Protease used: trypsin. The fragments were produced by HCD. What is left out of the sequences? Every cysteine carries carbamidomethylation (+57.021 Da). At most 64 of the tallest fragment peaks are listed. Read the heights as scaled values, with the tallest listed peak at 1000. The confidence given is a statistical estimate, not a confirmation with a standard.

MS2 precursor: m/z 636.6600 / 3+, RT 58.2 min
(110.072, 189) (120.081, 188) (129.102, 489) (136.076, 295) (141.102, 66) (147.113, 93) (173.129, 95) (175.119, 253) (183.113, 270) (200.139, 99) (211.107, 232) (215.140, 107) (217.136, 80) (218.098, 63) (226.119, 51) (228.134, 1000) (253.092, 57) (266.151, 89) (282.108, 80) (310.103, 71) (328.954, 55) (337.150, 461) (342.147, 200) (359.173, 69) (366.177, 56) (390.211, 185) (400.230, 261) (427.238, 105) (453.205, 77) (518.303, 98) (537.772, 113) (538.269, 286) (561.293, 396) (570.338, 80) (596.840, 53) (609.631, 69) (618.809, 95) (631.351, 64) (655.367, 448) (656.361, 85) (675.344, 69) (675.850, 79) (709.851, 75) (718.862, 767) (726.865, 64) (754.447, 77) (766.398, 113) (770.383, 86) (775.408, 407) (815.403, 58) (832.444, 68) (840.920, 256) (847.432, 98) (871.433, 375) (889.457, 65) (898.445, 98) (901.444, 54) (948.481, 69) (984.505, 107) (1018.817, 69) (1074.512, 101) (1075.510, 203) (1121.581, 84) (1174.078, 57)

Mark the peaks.
y1 = 175.12, y3 = 390.21, y4 = 518.30, y5 = 655.37, y6 = 770.38, y7 = 871.43, y8 = 984.51, y9 = 1121.58, y9²⁺ = 561.29, y10²⁺ = 618.81, y11²⁺ = 675.34, y12²⁺ = 718.86, y13²⁺ = 775.41, y14²⁺ = 840.92, b2 = 228.13, b3 = 359.17, y12-H2O²⁺ = 709.85, y13-H2O²⁺ = 766.40, b2-NH3 = 211.11, b3-NH3 = 342.15, a2 = 200.14, internal LT = 215.14, internal DH = 253.09, internal IDH = 366.18, internal SIDH = 453.21, Imm-H = 110.07, y11²⁺ iso1 = 675.85

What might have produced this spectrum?
#1 LNMLSIDHLTDHKSQR, probability 90%